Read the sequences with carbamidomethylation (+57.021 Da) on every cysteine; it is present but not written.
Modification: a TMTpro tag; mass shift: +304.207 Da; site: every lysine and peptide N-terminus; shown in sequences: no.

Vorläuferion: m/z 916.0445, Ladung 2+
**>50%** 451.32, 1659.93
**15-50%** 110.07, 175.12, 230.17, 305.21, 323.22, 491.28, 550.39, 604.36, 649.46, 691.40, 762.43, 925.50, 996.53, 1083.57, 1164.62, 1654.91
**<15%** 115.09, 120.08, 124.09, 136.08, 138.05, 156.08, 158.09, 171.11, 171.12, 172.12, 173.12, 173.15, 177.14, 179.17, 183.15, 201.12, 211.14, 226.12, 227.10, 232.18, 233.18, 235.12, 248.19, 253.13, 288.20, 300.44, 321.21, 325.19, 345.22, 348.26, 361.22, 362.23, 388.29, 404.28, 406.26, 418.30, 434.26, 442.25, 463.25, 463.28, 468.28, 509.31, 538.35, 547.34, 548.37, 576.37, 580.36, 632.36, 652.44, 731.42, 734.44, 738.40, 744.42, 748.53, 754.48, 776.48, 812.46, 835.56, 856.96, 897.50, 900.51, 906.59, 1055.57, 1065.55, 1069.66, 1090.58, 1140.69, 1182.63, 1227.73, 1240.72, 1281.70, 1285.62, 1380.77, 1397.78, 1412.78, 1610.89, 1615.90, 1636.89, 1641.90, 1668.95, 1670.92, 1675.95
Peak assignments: {"136.08": "immonium Y", "201.12": "LS internal", "305.21": "whole tag", "362.23": "b1", "451.32": "y1", "463.28": "a2", "491.28": "b2", "550.39": "y2", "576.37": "a3", "604.36": "b3", "649.46": "y3", "691.40": "b4", "734.44": "a5", "744.42": "b5-H2O", "748.53": "y4", "762.43": "b5", "835.56": "y5", "897.50": "a6", "906.59": "y6", "925.50": "b6", "996.53": "b7", "1055.57": "a8", "1065.55": "b8-H2O", "1069.66": "y7", "1083.57": "b8", "1140.69": "y8", "1164.62": "b9-H2O", "1182.63": "b9", "1227.73": "y9", "1281.70": "b10", "1380.77": "b11"}
Putative peptide: GELSAYASVVVK
Assignment confidence: high, 99%
PTMs: only the fixed ones; Elemental formula: C71[13C]14H141N15[15N]4O24; Precursor error: -0.2 ppm; Intensity explained: 45%; Bond coverage: 11 of 11; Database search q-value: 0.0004; Order not shown by the fragments: none

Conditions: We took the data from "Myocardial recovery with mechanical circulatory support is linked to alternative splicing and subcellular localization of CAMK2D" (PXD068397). Taxonomy: Homo sapiens. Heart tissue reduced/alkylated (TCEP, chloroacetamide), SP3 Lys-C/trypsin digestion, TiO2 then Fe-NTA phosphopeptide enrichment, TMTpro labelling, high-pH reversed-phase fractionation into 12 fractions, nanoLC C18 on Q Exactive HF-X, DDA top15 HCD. Enzyme: trypsin. The mass spectrometer was Q Exactive HF-X. These are deconvoluted peaks, so an ion of higher charge, the precursor included, can appear at its 1+ m/z.